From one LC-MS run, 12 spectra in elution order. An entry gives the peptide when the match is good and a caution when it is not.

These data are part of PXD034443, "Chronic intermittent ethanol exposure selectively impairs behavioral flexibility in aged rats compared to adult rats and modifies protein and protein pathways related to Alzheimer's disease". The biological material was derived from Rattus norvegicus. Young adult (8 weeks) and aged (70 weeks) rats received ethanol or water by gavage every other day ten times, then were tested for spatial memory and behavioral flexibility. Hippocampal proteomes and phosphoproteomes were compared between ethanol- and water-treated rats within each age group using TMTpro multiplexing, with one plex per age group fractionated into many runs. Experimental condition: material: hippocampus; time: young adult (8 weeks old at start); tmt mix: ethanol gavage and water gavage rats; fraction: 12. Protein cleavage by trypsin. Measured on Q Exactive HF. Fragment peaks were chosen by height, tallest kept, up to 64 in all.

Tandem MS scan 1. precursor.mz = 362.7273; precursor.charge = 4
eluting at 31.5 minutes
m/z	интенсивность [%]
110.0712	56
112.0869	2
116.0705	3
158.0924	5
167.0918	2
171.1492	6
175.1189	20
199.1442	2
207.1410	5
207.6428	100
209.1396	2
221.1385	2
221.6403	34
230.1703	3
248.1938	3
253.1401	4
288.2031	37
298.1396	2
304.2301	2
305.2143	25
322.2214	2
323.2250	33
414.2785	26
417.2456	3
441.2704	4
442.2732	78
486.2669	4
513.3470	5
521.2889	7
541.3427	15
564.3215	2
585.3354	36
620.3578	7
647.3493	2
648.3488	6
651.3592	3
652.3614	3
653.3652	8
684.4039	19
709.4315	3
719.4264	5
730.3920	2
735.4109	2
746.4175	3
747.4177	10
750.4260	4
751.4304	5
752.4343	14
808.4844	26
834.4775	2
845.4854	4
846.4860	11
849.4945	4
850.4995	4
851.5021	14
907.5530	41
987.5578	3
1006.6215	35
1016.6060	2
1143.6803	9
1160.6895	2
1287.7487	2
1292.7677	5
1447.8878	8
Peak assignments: 442.2732 b1 | 110.0712 Imm-H | 907.5530 y6 | 1006.6215 y7 | 221.6403 b1++ | 414.2785 a1 | 305.2143 tag ion | 541.3427 b2 | 1447.8878 prec | 513.3470 a2
Peptide candidates:
- [TMTpro]-HVTAQGVK[TMTpro], 65%

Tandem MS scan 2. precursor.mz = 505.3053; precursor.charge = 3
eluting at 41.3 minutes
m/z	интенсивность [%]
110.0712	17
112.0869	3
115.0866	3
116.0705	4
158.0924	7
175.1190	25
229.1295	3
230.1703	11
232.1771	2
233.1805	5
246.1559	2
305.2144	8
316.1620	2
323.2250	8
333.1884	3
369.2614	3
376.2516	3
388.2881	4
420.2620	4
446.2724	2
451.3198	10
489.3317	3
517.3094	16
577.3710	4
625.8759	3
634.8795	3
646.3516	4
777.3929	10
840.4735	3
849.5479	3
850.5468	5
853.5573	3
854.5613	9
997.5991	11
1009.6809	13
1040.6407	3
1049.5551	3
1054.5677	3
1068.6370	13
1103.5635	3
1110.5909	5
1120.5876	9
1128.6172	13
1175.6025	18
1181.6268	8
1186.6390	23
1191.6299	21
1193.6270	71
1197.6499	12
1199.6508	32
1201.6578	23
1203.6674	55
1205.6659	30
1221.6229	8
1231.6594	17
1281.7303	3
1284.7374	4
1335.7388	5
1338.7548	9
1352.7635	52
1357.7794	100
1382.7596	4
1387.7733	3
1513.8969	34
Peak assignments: 1513.8969 prec | 175.1190 y1 | 517.3094 y5 | 1068.6370 b4 | 997.5991 b3 | 777.3929 y7 | 305.2144 tag ion | 158.0924 y1-NH3 | 850.5468 b2-H2O | 646.3516 y6 | 634.8795 b6++ | 112.0869 Imm-R-NH3 | 229.1295 y2-NH3 | 369.2614 b1++ | 333.1884 y3 | 625.8759 b6-H2O++ | 1040.6407 a4 | 316.1620 y3-NH3 | 246.1559 y2 | 446.2724 y4
Peptide candidates:
- [TMTpro]-K[TMTpro]MEALSAR, 90%
Modifications: a TMTpro tag on the N-terminus and a TMTpro tag on K1; Calculated monoisotopic mass: 1512.8943 Da; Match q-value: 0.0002

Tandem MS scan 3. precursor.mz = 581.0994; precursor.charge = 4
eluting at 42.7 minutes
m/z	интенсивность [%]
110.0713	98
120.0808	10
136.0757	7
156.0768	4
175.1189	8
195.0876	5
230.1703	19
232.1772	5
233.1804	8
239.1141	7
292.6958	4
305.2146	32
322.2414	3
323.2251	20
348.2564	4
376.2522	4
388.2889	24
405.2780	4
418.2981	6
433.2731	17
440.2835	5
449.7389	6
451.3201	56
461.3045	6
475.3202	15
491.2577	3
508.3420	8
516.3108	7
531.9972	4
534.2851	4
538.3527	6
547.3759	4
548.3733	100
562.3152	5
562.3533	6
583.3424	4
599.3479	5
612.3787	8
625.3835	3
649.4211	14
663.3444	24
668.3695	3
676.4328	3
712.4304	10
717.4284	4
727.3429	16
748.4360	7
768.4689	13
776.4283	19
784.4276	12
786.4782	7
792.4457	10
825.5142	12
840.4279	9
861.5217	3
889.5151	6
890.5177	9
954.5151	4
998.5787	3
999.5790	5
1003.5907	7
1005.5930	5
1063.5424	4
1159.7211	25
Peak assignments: 548.3733 y2 | 110.0713 Imm-H | 451.3201 y1 | 305.2146 tag ion | 475.3202 b2 | 784.4276 b5 | 612.3787 b3 | 418.2981 b1 | 449.7389 b6++ | 491.2577 b7-H2O++
Peptide candidates:
- [TMTpro]-LGHGDNTTQLK[TMTpro]PK[TMTpro], 99%
Modifications: a TMTpro tag on the N-terminus, a TMTpro tag on K11 and a TMTpro tag on K13; Calculated monoisotopic mass: 2320.3685 Da; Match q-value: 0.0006; From protein: E3 ubiquitin-protein ligase HERC2 (Herc2, A0A0G2JUC9); Species: Rattus norvegicus

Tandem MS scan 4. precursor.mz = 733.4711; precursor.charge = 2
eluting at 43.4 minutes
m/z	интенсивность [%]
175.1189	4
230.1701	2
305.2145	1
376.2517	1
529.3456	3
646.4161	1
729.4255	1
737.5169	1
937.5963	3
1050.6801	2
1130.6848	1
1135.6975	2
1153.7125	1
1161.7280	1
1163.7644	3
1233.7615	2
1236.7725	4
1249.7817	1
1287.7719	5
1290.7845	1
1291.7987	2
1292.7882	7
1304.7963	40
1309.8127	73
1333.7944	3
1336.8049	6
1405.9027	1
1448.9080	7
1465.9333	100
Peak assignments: 1465.9333 prec | 175.1189 y1 | 529.3456 y4 | 937.5963 b3 | 1163.7644 b5 | 1050.6801 b4 | 729.4255 y6 | 646.4161 b6++ | 737.5169 b1 | 305.2145 tag ion
Peptide candidates:
- [TMTpro]-K[TMTpro]AELLQR, 60%
- [TMTpro]-K[TMTpro]AEIIQR, 30%

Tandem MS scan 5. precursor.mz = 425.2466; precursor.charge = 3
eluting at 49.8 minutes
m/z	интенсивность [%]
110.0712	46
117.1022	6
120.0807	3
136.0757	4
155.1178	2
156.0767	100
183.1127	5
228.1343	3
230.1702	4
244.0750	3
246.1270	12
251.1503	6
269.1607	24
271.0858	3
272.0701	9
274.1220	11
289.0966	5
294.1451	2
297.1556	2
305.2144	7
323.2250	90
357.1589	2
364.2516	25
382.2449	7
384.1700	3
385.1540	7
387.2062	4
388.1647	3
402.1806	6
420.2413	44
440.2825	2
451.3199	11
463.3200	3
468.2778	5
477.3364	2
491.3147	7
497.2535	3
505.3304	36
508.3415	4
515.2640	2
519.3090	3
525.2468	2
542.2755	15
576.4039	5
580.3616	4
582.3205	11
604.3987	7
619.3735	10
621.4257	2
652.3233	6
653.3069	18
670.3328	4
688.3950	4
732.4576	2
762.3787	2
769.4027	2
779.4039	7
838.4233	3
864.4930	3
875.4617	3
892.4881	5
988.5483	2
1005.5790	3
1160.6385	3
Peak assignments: 156.0767 y1 | 110.0712 Imm-H | 505.3304 b2 | 269.1607 y2 | 653.3069 y5-NH3 | 542.2755 y4 | 246.1270 int(C[Carbamidomethyl]L-CO) | 274.1220 int(C[Carbamidomethyl]L) | 305.2144 tag ion | 382.2449 y3 | 604.3987 b3 | 402.1806 int(QC[Carbamidomethyl]L) | 251.1503 y2-H2O | 892.4881 b5 | 576.4039 a3 | 289.0966 int(QC[Carbamidomethyl]) | 387.2062 int(C[Carbamidomethyl]LL) | 670.3328 y5 | 228.1343 int(VQ) | 864.4930 a5 | 875.4617 b5-NH3 | 838.4233 y7-H2O | 1005.5790 b6 | 388.1647 int(VQC[Carbamidomethyl]) | 515.2640 int(QC[Carbamidomethyl]LL) | 988.5483 b6-NH3 | 732.4576 b4 | 477.3364 a2 | 769.4027 y6
Peptide candidates:
- [TMTpro]-LSVQC[Carbamidomethyl]LLH, 99%
Modifications: a TMTpro tag on the N-terminus and carbamidomethylation on C5; Calculated monoisotopic mass: 1272.7185 Da; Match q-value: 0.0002; From protein: glutathione transferase (Gstt3, A0A8I6GKZ0); Species: Rattus norvegicus

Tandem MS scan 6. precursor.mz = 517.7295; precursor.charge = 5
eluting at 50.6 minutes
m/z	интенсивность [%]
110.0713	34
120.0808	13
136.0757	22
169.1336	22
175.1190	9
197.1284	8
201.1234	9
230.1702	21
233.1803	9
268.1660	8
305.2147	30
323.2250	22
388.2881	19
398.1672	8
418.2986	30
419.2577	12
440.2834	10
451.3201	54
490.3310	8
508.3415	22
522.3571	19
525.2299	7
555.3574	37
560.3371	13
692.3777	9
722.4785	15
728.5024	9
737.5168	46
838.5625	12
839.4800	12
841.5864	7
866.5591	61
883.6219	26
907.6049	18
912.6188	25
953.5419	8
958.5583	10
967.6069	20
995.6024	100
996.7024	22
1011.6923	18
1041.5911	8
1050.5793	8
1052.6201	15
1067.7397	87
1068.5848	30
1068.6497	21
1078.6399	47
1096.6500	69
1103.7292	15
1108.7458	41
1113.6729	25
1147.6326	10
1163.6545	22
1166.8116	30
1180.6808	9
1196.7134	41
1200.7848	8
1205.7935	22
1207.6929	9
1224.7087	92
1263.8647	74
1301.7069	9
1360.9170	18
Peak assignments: 995.6024 b3 | 1224.7087 b5 | 1067.7397 y4 | 1263.8647 y6 | 1096.6500 b4 | 866.5591 b2 | 451.3201 y1 | 1078.6399 b4-H2O | 737.5168 b1 | 1196.7134 a5 | 305.2147 tag ion | 1166.8116 y5 | 883.6219 y2 | 996.7024 y3 | 169.1336 int(PV-CO) | 1068.6497 a4 | 967.6069 a3 | 1360.9170 y7 | 838.5625 a2 | 268.1660 int(PVA) | 197.1284 int(PV)
Peptide candidates:
- [TMTpro]-K[TMTpro]EETQPPVALK[TMTpro]K[TMTpro], 99%
Modifications: a TMTpro tag on the N-terminus, a TMTpro tag on K1, a TMTpro tag on K11 and a TMTpro tag on K12; Calculated monoisotopic mass: 2583.6106 Da; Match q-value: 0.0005; From protein: SERPINE1 mRNA-binding protein 1 (Serbp1, Q6AXS5); Species: Rattus norvegicus

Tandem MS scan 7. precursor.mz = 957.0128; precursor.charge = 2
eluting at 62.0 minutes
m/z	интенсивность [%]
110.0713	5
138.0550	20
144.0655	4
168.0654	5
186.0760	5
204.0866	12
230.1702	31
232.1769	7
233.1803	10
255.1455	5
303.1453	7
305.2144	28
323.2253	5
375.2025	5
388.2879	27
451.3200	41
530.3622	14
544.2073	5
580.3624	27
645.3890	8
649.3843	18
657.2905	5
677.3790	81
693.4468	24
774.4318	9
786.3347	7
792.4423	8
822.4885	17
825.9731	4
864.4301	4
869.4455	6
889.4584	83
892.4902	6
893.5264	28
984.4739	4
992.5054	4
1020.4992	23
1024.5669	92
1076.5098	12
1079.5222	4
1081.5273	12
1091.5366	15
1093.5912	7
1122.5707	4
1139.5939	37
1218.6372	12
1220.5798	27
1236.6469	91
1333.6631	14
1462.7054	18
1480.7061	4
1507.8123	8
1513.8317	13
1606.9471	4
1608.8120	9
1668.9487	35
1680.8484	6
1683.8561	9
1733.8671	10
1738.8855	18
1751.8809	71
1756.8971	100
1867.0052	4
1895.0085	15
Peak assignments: 1024.5669 y6 | 1236.6469 y8 | 889.4584 b5 | 677.3790 b3 | 451.3200 y1 | 1139.5939 y7 | 1668.9487 y9 | 893.5264 y5 | 305.2144 tag ion | 580.3624 y2 | 1220.5798 b8 | 693.4468 y3 | 1020.4992 b6 | 649.3843 a3 | 1462.7054 b10 | 822.4885 y4 | 1091.5366 b7 | 1333.6631 b9 | 530.3622 int(K[TMTpro]P) | 1218.6372 y8-H2O | 774.4318 b4 | 645.3890 int(DK[TMTpro]P) | 892.4902 y10++ | 657.2905 int(PDMAEI) | 544.2073 int(PDMAE) | 825.9731 y9-H2O++ | 1122.5707 y7-NH3 | 992.5054 a6
Peptide candidates:
- [Acetyl]-SDK[TMTpro]PDMAEIEK[TMTpro], 99%
Modifications: acetylation on the N-terminus, a TMTpro tag on K3 and a TMTpro tag on K11; Calculated monoisotopic mass: 1912.0109 Da; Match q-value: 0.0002; From protein: Thymosin beta-4 (Tmsb4x, P62329); Species: Rattus norvegicus

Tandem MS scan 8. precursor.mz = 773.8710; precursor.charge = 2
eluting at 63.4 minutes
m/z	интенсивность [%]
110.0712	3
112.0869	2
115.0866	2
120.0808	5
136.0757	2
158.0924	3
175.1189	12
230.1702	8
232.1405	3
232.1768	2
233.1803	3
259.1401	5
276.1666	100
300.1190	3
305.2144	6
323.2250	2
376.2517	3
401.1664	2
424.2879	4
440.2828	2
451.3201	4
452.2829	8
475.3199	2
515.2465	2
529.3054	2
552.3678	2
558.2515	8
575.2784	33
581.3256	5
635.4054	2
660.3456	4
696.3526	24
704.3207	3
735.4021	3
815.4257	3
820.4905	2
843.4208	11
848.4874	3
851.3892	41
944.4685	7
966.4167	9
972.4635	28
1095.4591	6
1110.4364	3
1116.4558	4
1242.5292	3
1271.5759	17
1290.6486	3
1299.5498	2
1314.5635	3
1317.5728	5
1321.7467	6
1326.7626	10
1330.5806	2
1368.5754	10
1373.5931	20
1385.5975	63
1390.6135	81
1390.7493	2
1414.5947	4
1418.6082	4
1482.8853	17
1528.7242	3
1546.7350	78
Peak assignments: 276.1666 y2 | 1546.7350 prec | 851.3892 y7 | 575.2784 y5 | 972.4635 b5 | 696.3526 b3 | 1271.5759 b8 | 175.1189 y1 | 843.4208 b4 | 966.4167 y8 | 558.2515 y5-NH3 | 452.2829 b1 | 944.4685 a5 | 305.2144 tag ion | 1095.4591 y9 | 581.3256 b2 | 120.0808 Imm-F | 259.1401 y2-NH3 | 424.2879 a1 | 158.0924 y1-NH3 | 300.1190 int(PSD) | 815.4257 a4 | 704.3207 y6 | 112.0869 Imm-R-NH3 | 401.1664 int(PSDT)
Peptide candidates:
- [TMTpro]-FEDFEPSDTR, 99%
Modifications: a TMTpro tag on the N-terminus; Calculated monoisotopic mass: 1545.7272 Da; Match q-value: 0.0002

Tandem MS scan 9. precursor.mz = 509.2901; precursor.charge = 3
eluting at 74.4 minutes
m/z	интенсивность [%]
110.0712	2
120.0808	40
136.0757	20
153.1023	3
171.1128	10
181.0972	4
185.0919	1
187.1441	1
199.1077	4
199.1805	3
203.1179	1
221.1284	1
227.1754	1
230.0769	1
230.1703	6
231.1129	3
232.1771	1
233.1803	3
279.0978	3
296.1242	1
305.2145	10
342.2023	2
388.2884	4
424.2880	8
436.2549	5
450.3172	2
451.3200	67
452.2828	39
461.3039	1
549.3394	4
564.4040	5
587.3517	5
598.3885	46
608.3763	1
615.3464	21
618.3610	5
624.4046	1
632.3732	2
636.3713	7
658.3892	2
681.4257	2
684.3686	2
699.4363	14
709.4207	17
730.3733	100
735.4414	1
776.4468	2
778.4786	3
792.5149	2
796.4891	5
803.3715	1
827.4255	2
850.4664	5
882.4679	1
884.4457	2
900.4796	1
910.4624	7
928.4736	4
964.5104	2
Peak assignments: 730.3733 b3 | 451.3200 y1 | 598.3885 y2 | 120.0808 Imm-F | 452.2828 b1 | 615.3464 b2 | 136.0757 Imm-Y | 699.4363 y3 | 305.2145 tag ion | 171.1128 int(PT-CO) | 424.2880 a1 | 910.4624 b5-H2O | 587.3517 a2 | 796.4891 y4 | 181.0972 int(PT-H2O) | 928.4736 b5 | 199.1077 int(PT) | 279.0978 int(YD) | 778.4786 y4-H2O | 681.4257 y3-H2O | 827.4255 b4 | 900.4796 a5
Peptide candidates:
- [TMTpro]-FYDPTFK[TMTpro], 99%
Modifications: a TMTpro tag on the N-terminus and a TMTpro tag on K7; Calculated monoisotopic mass: 1524.8474 Da; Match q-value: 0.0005

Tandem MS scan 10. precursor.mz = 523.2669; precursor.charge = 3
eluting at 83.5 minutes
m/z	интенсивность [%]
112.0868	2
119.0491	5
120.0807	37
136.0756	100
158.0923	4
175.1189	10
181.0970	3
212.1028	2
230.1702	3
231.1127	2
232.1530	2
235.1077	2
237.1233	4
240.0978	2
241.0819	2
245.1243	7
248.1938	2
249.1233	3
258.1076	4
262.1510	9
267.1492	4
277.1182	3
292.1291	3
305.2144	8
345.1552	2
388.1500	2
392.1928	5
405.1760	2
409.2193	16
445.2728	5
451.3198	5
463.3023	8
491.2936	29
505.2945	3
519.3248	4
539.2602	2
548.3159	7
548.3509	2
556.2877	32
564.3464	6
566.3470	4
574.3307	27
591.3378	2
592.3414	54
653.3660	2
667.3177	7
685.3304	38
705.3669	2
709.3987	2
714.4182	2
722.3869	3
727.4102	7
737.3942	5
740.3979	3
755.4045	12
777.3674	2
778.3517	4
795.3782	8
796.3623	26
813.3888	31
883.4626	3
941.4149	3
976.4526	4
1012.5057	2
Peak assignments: 136.0756 Imm-Y | 592.3414 b2 | 685.3304 y5 | 120.0807 Imm-F | 556.2877 y4 | 813.3888 y6 | 491.2936 b1 | 574.3307 b2-H2O | 796.3623 y6-NH3 | 409.2193 y3 | 755.4045 b3 | 175.1189 y1 | 262.1510 y2 | 463.3023 a1 | 795.3782 y6-H2O | 305.2144 tag ion | 727.4102 a3 | 245.1243 y2-NH3 | 667.3177 y5-H2O | 564.3464 a2 | 392.1928 y3-NH3 | 737.3942 b3-H2O | 976.4526 y7 | 158.0923 y1-NH3 | 258.1076 int(QE) | 883.4626 b4 | 292.1291 int(YQ) | 277.1182 int(EF) | 249.1233 int(EF-CO) | 240.0978 int(QE-H2O) | 405.1760 int(QEF) | 235.1077 int(FS) | 1012.5057 b5 | 112.0868 Imm-R-NH3
Peptide candidates:
- [TMTpro]-WTYQEFFSR, 99%
Modifications: a TMTpro tag on the N-terminus; Calculated monoisotopic mass: 1566.7792 Da; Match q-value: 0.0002; From protein: Unconventional myosin-Va (Myo5a, Q9QYF3); Species: Rattus norvegicus

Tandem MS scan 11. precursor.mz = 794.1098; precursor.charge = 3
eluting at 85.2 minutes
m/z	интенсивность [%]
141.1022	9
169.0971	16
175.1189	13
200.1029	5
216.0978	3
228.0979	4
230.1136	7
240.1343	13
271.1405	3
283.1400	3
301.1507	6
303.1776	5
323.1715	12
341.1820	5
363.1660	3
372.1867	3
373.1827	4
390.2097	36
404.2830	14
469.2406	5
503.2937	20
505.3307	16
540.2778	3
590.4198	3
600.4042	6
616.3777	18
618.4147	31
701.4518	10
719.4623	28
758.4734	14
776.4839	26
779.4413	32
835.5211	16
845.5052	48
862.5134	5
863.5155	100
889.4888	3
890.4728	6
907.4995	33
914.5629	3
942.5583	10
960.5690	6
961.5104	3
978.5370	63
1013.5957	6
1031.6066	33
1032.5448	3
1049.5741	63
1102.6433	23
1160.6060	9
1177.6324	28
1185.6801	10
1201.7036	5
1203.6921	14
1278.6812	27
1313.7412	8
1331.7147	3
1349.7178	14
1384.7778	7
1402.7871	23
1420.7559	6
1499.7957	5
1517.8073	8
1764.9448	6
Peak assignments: 863.5155 b6 | 978.5370 y8 | 1049.5741 y9 | 845.5052 b6-H2O | 390.2097 y3 | 1031.6066 b8 | 907.4995 y7 | 779.4413 y6 | 618.4147 b3 | 1177.6324 y10 | 719.4623 b4 | 1278.6812 y11 | 776.4839 b5 | 1102.6433 b9 | 1402.7871 b12 | 503.2937 y4 | 616.3777 y5 | 505.3307 b2 | 835.5211 a6 | 169.0971 int(PA) | 404.2830 b1 | 1203.6921 b10 | 1349.7178 y12 | 758.4734 b5-H2O | 175.1189 y1 | 240.1343 int(PAA) | 1185.6801 b10-H2O | 942.5583 b7-H2O | 701.4518 b4-H2O | 1160.6060 y10-NH3 | 141.1022 int(PA-CO) | 1517.8073 y14 | 1313.7412 b11-H2O | 230.1136 int(TQ) | 1384.7778 b12-H2O | 1420.7559 y13 | 1764.9448 b15 | 1013.5957 b8-H2O | 301.1507 int(ATQ) | 600.4042 b3-H2O | 890.4728 y7-NH3 | 960.5690 b7 | 341.1820 int(PAAT) | 200.1029 int(QA) | 469.2406 int(PAATQ) | 1499.7957 y14-H2O | 303.1776 y2 | 373.1827 y3-NH3 | 271.1405 int(QAA) | 961.5104 y8-NH3 | 1331.7147 y12-H2O | 283.1400 int(ATQ-H2O) | 372.1867 int(AATQ) | 1032.5448 y9-NH3 | 889.4888 y7-H2O | 590.4198 a3 | 540.2778 int(PAATQA) | 216.0978 int(SQ) | 363.1660 int(AQY)
Peptide candidates:
- [TMTpro]-VTITGSPAATQAAQYLISQR, 99%
Modifications: a TMTpro tag on the N-terminus; Calculated monoisotopic mass: 2379.3083 Da; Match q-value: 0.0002; From protein: NOVA alternative splicing regulator 2 (Nova2, F1M4H5); Species: Rattus norvegicus

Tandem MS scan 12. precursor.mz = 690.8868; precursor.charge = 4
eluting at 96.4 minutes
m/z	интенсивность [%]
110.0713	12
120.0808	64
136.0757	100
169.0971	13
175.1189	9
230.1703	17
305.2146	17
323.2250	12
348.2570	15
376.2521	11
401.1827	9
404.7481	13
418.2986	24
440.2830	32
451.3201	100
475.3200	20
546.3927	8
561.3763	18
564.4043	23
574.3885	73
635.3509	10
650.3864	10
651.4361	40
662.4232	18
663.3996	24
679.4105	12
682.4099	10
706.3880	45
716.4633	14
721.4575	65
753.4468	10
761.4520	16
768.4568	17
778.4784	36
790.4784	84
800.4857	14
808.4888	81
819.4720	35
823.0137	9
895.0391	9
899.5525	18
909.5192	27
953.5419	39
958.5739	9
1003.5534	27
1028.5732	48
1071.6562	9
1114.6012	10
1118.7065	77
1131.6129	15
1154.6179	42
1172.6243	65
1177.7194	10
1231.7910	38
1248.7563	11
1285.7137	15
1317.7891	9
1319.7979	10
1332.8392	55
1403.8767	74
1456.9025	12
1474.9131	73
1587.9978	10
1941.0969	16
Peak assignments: 706.3880 b4 | 819.4720 b5 | 1003.5534 y10 | 305.2146 tag ion | 761.4520 y7 | 1131.6129 y11 | 635.3509 b3 | 175.1189 y1
Peptide candidates:
- [TMTpro]-C[Carbamidomethyl]LGAIITTVGPELQGNAATISTIR, 90%
Modifications: a TMTpro tag on the N-terminus and carbamidomethylation on C1; Calculated monoisotopic mass: 2759.5176 Da; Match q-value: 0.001; From protein: HEAT repeat containing 5B (Heatr5b, A0ABK0LGW6); Species: Rattus norvegicus